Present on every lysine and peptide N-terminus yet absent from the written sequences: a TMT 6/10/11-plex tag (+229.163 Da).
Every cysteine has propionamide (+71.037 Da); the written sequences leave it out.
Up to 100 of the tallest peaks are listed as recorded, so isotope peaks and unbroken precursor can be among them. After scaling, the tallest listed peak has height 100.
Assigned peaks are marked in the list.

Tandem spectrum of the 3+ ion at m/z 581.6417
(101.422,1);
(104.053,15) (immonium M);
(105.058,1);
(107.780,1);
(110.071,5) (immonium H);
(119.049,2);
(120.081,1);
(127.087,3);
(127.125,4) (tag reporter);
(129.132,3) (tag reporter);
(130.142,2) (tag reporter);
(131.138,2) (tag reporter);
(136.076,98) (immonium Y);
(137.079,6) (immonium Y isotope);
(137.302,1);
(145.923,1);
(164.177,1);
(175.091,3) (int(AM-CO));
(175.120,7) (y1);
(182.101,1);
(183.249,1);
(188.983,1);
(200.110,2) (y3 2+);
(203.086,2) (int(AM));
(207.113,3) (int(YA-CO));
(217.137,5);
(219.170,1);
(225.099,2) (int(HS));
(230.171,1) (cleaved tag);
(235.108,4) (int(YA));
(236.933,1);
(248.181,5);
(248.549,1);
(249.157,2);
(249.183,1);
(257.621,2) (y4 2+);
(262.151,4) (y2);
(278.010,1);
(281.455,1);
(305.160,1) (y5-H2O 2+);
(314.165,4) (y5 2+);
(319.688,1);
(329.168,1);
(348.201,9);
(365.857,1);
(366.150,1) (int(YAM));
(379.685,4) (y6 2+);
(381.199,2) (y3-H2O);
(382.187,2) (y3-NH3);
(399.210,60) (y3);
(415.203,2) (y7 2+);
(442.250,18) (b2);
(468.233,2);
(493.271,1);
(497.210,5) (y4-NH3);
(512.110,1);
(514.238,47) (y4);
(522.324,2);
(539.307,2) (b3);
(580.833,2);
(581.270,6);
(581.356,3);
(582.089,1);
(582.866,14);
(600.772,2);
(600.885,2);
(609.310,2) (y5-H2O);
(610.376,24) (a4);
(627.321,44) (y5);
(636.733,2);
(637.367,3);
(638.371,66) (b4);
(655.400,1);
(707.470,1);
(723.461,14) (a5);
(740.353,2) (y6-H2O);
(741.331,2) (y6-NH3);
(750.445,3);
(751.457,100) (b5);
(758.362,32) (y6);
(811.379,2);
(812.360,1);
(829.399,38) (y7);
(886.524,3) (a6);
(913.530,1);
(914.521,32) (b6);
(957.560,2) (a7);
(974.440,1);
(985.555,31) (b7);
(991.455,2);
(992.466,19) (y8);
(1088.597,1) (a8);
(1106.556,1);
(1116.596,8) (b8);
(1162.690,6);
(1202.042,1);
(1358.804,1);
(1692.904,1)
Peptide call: Q(-nh3)TPVLYAMLDHSR (favoured)

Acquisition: Sample species: Mus musculus. Sample conditions: material: brain myelin; mixed conditions: wild type and FA2H knockout at 6, 13 and 17 months. Proteins were subjected to digestion with trypsin. Spectrometer: LTQ Orbitrap Velos. Processing: isotope clusters collapsed and converted to charge 1; other peaks left as measured.